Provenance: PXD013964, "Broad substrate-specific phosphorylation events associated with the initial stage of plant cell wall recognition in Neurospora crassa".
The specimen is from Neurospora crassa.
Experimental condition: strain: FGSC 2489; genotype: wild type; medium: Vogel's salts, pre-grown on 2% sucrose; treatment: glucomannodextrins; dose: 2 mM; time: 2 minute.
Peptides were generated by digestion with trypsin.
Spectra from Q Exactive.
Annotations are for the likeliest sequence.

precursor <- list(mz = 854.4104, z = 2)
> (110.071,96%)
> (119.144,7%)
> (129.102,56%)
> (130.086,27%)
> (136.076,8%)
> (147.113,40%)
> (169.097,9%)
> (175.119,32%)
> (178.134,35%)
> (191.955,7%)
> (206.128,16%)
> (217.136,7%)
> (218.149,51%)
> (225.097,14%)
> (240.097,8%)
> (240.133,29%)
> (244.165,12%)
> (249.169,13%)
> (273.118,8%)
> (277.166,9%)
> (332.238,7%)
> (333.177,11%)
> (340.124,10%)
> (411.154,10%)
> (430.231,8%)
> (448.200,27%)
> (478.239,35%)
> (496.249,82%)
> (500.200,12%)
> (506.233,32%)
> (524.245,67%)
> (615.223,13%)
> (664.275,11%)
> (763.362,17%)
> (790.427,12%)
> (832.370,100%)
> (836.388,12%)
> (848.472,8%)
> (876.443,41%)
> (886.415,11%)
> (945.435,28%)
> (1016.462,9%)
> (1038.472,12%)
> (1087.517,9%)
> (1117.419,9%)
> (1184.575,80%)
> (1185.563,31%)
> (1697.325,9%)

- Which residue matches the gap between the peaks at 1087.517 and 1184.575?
  Between the peaks lies a gap of 97.058, matching proline (P), for which the residue mass is 97.053.

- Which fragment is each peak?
  imm(H) 110.071, y1-18 129.102, y1-17 130.086, y1 147.113, int PA 169.097, y2 218.149, int SH 225.097, int PAA 240.133, y3 333.177, int DSH 340.124, y4 448.200, a5 496.249, int PASED 500.200, b5-18 506.233, b5 524.245, int PASEDD 615.223, y6 664.275, b8 763.362, y8 832.370, b9 876.443, y9 945.435, y11 1087.517, y12 1184.575

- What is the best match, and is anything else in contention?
  LADSHPAALPASEDDAK [99%]

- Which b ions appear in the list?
  b5, b8 and b9.

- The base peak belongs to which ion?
  m/z 832.370 is identified as y8, representing the last 8 residues (PASEDDAK), charge 1+.

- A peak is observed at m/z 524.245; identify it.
  The peak at m/z 524.245 belongs to b5, i.e. the first 5 residues (LADSH), charge 1+.